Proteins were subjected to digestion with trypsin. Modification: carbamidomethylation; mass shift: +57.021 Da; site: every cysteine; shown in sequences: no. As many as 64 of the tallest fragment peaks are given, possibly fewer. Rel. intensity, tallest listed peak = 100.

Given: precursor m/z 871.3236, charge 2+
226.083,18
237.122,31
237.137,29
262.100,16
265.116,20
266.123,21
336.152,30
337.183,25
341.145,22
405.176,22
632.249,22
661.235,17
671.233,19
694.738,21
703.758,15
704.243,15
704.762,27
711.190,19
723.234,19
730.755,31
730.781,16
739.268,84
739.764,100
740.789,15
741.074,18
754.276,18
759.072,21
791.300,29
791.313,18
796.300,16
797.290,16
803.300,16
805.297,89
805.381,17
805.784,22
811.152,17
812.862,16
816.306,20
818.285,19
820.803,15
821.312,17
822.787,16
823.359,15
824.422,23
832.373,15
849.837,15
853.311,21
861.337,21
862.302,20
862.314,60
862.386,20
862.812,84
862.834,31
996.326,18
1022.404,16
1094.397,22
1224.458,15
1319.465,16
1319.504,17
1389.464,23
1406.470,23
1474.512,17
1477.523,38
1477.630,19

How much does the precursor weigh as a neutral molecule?
1740.633 Da [(m/z − 1.00728) × 2].

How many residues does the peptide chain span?
14 amino acid residues.

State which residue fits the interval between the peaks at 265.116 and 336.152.
Peak-to-peak difference 71.036; matches alanine (A), residue mass 71.037.

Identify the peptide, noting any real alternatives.
TYASGY[+79.9663]AHYEEQEN, 85%; or TYASGYAHY[+79.9663]EEQEN, 10%
The site of the modification is ambiguous.

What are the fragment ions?
a2 237.122, y2 262.100, b2 265.116, b3 336.152, b4-18 405.176, y11-18^2 694.738, y11^2 703.758, b6 723.234, y12-17^2 730.755, y12^2 739.268, y12^2 iso1 739.764, b13-18^2 796.300, b13^2 805.297, y13^2 820.803, parent-18^2 862.314, parent-17^2 862.812, b9 1094.397, y10 1319.465, y11-17 1389.464, y11 1406.470, y12 1477.523

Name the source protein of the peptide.
Zinc finger protein 330 (ZNF330, Q9Y3S2), residues 307 to 320.